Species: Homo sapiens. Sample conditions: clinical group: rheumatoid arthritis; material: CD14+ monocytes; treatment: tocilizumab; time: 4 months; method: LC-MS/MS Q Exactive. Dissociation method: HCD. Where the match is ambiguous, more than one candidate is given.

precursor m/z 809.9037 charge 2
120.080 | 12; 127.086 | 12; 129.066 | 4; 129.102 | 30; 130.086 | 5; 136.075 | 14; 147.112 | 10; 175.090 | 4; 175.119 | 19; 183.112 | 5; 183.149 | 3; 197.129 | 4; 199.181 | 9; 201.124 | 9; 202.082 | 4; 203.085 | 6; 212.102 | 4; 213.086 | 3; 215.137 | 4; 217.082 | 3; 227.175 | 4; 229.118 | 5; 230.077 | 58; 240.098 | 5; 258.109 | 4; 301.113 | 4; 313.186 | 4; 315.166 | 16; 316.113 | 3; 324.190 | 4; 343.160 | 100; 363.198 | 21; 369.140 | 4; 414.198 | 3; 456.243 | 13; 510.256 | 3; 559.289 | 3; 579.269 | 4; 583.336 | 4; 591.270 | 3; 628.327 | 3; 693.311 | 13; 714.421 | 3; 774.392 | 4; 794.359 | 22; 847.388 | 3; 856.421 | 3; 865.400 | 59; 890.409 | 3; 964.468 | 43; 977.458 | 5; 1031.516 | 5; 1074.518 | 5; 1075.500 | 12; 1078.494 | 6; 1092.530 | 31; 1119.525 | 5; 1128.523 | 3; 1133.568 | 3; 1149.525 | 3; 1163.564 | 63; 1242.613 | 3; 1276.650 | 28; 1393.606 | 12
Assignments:
ion	m/z
y1	175.119
y3	363.198
y5	579.269
y6	693.311
y7	794.359
y8	865.400
y9	964.468
y10	1092.530
y11	1163.564
y12	1276.650
b2	230.077
b3	343.160
b4	456.243
y8-H2O	847.388
y10-H2O	1074.518
y10-NH3	1075.500
b5-NH3	510.256
a2	202.082
a3	315.166
internal LL-CO	199.181
internal DL-CO	201.124
internal TD	217.082
internal LL	227.175
internal DL	229.118
internal LAQ	313.186
Sequence: NDLLAQVATNTDTSR
Assignment confidence: 0.99
Other possibilities: none in contention
PTMs: none
Intensity explained: 71%
Cleavages seen: 11 of 14
Source protein: AP-1 complex subunit gamma-like 2 (AP1G2, O75843)
Organism: Homo sapiens
Order taken from the database: N1-D2, T11-D12, T13-S14